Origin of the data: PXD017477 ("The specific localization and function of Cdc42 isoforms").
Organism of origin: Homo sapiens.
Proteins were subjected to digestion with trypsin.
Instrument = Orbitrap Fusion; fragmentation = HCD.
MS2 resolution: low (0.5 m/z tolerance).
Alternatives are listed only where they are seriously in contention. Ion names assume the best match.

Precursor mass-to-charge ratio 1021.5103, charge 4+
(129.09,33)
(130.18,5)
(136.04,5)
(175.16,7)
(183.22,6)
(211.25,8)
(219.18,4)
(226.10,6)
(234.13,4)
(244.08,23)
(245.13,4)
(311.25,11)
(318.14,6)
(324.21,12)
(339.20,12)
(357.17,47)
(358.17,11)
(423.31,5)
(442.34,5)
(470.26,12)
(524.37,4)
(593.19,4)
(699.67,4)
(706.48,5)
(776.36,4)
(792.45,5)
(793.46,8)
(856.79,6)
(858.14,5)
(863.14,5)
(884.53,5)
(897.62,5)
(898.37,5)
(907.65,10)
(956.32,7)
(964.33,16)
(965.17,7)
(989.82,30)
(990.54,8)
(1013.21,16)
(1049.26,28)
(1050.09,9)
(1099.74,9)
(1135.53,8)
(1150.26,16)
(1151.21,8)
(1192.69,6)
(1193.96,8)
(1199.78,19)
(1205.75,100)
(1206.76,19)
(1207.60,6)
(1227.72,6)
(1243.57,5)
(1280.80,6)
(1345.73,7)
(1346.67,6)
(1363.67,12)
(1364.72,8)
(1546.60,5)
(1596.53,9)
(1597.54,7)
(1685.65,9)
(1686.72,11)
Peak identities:
175.16 → y1
1227.72 → y10
792.45 → y13++
1049.26 → y18++
1099.74 → y19++
1150.26 → y20++
1596.53 → y28++
1135.53 → y30+++
1205.75 → y32+++
244.08 → b2
357.17 → b3
470.26 → b4
793.46 → b7
423.31 → y3-NH3
226.10 → b2-H2O
339.20 → b3-H2O
776.36 → b7-NH3
358.17 → b3 isotope
Candidates, best first: {"ENIIPLLVTSNSDQFLTTPDGDEKDITQDNSELKHR": 0.90}
Chemical formula: C174H280N48O65
Precursor mass error: +1.0 ppm
Matched intensity: 44%
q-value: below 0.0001
Organism: Homo sapiens
Observed mass: 4082.012 Da